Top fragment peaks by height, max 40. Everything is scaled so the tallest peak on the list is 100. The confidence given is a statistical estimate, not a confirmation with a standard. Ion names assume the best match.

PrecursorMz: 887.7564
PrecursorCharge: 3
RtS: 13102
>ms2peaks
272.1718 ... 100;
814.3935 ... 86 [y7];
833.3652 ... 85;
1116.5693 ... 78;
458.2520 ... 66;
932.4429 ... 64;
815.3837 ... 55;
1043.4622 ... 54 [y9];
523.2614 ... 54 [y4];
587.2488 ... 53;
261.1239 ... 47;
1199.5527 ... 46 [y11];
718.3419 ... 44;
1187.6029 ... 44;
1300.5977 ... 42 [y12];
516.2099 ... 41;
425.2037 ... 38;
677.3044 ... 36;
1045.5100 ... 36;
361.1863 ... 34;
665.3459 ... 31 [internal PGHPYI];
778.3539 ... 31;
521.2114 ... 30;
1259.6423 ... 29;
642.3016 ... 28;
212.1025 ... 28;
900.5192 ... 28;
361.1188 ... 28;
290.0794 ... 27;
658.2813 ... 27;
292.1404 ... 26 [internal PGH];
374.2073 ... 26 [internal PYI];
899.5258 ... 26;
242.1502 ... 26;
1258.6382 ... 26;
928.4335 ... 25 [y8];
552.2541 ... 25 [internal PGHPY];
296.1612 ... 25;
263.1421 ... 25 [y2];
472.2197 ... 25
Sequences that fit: {"STPSGFTLDDVIQTGVDNPGHPYIM": "very likely, 90%"}
Chemical formula: C117H177N29O40S | Calculated mass: 2660.2428 Da | Intensity explained: 27% | Bond coverage: 7 of 24 | From protein: Creatine kinase B-type (CKB, P12277) | Residues whose order the peaks leave open: S1-Q13, G15-V16, P19-H21, P22-Y23, I24-M25

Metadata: This sample is of Homo sapiens origin. The technique used to fragment the peptides was HCD.